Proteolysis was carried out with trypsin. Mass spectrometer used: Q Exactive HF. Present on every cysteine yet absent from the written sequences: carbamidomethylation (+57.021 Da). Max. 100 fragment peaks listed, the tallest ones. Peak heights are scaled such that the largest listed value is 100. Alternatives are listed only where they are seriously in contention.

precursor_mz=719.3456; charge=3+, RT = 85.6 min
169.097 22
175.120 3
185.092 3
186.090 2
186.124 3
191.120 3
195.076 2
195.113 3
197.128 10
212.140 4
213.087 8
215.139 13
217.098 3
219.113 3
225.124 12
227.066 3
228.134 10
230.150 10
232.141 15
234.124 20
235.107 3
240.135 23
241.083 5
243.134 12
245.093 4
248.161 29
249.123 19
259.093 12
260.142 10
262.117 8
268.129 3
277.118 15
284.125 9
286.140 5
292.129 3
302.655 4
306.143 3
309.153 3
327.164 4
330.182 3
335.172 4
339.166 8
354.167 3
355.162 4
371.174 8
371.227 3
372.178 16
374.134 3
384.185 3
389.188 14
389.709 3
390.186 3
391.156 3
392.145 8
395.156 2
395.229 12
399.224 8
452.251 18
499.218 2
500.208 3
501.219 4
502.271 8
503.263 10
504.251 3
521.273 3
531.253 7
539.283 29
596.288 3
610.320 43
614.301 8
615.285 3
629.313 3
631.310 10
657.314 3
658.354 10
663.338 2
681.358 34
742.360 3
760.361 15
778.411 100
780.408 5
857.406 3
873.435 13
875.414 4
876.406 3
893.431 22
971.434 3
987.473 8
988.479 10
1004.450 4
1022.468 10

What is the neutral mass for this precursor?
Computed: 2155.015 Da. Method: (m/z − 1.00728) × 3.

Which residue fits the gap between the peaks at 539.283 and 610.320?
The residue mass of alanine (A) is 71.037, which matches the gap of 71.037.

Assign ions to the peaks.
248.16 y2+, 395.23 y3+, 452.25 y4+, 539.28 y5+, 610.32 y6+, 681.36 y7+, 778.41 y8+, 389.71 y8++, 893.43 y9+, 1022.47 y10+, 260.14 b2+, 389.19 b3+, 502.27 b4+, 631.31 b5+, 760.36 b6+, 873.44 b7+, 987.47 b8+, 230.15 y2-H2O+, 521.27 y5-H2O+, 663.34 y7-H2O+, 875.41 y9-H2O+, 876.41 y9-NH3+, 371.17 b3-H2O+, 186.09 b3-H2O++, 169.10 internal PA, 185.09 internal DP-CO, 213.09 internal DP, 215.14 internal EL-CO, 225.12 internal EL-H2O, 228.13 internal LN, 234.12 internal NF-CO, 240.14 internal PAA, 241.08 internal EE-H2O, 243.13 internal EL, 249.12 internal FT, 259.09 internal EE, 262.12 internal NF, 277.12 internal FE, 284.13 internal DPA, 292.13 internal SGF, 306.14 internal GFT, 327.16 internal PAAS, 354.17 internal ELE-H2O, 355.16 internal DPAA, 371.23 internal KEL, 372.18 internal ELE, 374.13 internal FED-H2O, 392.15 internal FED, 501.22 internal ELEE, 531.25 internal PAASGF, 988.48 b8+ M+1

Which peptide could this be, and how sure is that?
MKELEELNFEDPAASGFTK
Estimated probability: 99%

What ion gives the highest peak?
The identity of the m/z 778.411 peak is y8+: the last 8 residues (PAASGFTK), charge 1+.